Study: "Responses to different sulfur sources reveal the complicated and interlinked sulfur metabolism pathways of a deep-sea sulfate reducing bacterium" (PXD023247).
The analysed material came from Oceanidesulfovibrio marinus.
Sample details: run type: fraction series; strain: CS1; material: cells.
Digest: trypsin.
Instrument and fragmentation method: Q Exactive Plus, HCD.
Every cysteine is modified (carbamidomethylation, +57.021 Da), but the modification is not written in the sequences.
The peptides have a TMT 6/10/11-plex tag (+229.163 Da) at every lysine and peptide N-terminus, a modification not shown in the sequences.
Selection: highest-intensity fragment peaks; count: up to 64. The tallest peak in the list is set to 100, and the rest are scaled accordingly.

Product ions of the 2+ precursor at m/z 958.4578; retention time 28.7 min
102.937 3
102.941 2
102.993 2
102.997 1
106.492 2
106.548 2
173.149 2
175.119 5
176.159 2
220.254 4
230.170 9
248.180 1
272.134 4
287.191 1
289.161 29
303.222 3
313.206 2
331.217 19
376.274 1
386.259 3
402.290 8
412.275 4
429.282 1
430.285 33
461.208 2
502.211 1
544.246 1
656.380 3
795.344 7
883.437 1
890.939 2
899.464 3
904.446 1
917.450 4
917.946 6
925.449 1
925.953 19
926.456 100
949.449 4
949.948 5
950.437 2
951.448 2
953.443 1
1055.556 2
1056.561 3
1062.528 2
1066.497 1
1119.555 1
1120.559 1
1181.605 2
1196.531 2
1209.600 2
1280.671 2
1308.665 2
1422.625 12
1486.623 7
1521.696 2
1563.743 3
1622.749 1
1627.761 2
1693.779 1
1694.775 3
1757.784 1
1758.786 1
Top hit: TVPENEYFVM[+15.9949]GDNR, firm
Calculated monoisotopic mass: 1914.8985 Da | Error: +1.3 ppm | Protein match: Signal peptidase I (lepB, A0A6P1ZBY3) | Species: Oceanidesulfovibrio marinus | Order taken from the database: P3-E4, N5-E6, G11-D12
Explained peaks: 175.119 y1 | 230.170 cleaved tag | 272.134 y2-NH3 | 289.161 y2 | 303.222 a1 | 331.217 b1 | 402.290 a2 | 412.275 b2-H2O | 430.285 b2 | 461.208 y4 | 544.246 y5-CH4SO | 656.380 b4 | 899.464 b6 | 926.456 prec-CH4SO^2+ | 949.449 prec-H2O^2+ | 949.948 prec-NH3^2+ | 953.443 y8-CH4SO | 1062.528 b7 | 1181.605 a8 | 1196.531 y10-CH4SO | 1209.600 b8 | 1280.671 a9 | 1308.665 b9 | 1422.625 y12-CH4SO | 1486.623 y12 | 1521.696 y13-CH4SO | 1563.743 b12-CH4SO | 1627.761 b12